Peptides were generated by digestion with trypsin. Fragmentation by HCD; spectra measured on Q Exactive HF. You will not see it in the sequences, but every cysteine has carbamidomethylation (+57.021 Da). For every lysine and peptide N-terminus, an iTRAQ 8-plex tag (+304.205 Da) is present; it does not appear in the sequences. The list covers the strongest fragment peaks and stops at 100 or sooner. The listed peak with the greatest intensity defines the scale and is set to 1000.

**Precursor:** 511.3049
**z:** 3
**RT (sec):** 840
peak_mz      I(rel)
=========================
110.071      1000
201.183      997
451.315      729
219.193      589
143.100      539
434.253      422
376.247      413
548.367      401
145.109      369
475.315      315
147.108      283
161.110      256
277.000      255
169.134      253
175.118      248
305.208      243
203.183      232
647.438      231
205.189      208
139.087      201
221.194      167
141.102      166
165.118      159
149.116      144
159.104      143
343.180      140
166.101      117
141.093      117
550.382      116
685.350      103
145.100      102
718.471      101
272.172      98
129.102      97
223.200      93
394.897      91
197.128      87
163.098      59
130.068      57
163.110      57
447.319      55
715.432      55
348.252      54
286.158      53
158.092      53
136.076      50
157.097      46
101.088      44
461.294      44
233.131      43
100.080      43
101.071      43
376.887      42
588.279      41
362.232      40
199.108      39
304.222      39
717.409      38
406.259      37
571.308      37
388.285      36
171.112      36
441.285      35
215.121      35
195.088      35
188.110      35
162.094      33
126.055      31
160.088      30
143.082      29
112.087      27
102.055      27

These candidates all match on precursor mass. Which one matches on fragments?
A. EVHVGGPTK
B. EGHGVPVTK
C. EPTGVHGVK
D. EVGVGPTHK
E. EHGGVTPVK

EHGGVTPVK, candidate E. Matched b and y ions per candidate: 2 for A, 4 for B, 3 for C, 2 for D and 8 for E.

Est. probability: 0.99
Fragment annotation:
* 110.071 = Imm-H
* 451.315 = y1
* 434.253 = b1
* 305.208 = cleaved tag
* 647.438 = y3
* 343.180 = b4++
* 550.382 = y2
* 685.350 = b4
* 286.158 = b2++
* 406.259 = a1
* 571.308 = b2
* 102.055 = Imm-E